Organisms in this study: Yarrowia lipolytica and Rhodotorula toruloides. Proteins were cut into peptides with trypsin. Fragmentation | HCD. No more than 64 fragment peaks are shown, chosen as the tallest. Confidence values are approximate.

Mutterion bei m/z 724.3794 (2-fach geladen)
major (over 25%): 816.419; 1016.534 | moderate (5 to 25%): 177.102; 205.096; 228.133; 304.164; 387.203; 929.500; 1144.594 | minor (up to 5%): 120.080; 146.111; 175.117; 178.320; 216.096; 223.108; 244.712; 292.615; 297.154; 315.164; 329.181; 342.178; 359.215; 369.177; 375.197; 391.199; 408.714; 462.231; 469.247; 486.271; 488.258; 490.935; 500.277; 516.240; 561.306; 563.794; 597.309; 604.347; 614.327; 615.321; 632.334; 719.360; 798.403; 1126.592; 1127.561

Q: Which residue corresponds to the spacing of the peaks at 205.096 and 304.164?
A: The residue mass of valine (V) is 99.068, which matches the gap of 99.068.

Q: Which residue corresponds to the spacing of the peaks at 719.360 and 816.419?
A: A residue mass of 97.053, that of proline (P), matches the observed gap of 97.059.

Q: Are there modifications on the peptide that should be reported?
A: No, none.

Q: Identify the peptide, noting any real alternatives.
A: GFVQSLPGTVSAER (99%)

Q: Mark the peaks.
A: 120.080 imm. F, 175.117 y1, 177.102 a2, 205.096 b2, 216.096 int. QS, 228.133 int. VQ, 297.154 int. VQS-18, 304.164 b3, 315.164 int. VQS, 329.181 int. QSL, 375.197 y3, 408.714 y8(2+), 462.231 y4, 561.306 y5, 563.794 y11-18(2+), 614.327 b6-18, 615.321 b6-17, 632.334 b6, 719.360 y7, 798.403 y8-18, 816.419 y8, 929.500 y9, 1016.534 y10, 1126.592 b12-18, 1127.561 b12-17, 1144.594 b12

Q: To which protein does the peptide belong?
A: Caleosin related protein-domain containing protein (Rt10032_c22g6586, A0A511KQB2, Rhodotorula toruloides), residues 108 to 121 (other genes whose proteins hold it: 2).

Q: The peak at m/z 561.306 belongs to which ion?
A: The signal at m/z 561.306 is annotated y5: the last 5 residues (VSAER), charge 1+.

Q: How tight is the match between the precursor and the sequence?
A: Referenced to the computed m/z of 724.3806, the error is -1.7 ppm.